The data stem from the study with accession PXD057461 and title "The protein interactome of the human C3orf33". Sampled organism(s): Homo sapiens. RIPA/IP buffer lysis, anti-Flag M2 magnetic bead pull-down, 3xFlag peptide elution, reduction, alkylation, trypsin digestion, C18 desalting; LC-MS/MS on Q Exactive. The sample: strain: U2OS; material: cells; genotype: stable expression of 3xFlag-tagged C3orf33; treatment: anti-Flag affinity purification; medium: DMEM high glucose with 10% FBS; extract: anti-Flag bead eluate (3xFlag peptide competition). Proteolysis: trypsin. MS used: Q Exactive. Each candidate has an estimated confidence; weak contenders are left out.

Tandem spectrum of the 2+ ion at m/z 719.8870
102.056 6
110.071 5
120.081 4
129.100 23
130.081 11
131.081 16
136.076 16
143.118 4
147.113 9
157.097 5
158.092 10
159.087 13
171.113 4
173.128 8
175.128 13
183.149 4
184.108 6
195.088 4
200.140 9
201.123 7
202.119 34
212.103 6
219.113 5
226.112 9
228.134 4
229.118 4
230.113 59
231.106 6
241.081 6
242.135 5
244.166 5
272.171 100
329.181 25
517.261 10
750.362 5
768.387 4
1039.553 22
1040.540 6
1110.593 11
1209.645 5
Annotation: 131.081 (a1), 143.118 (int(AV-CO)), 158.092 (y1-NH3), 171.113 (int(AV)), 200.140 (int(NL-CO)), 202.119 (a2), 212.103 (b2-H2O), 228.134 (int(NL)), 230.113 (b2), 272.171 (y2), 329.181 (b3), 1039.553 (y10), 1110.593 (y11)
Putative IDs:
- [Carbamidomethyl]-TAVAPSAVNLADPR, probability 0.35
Measured neutral mass: 1437.759 Da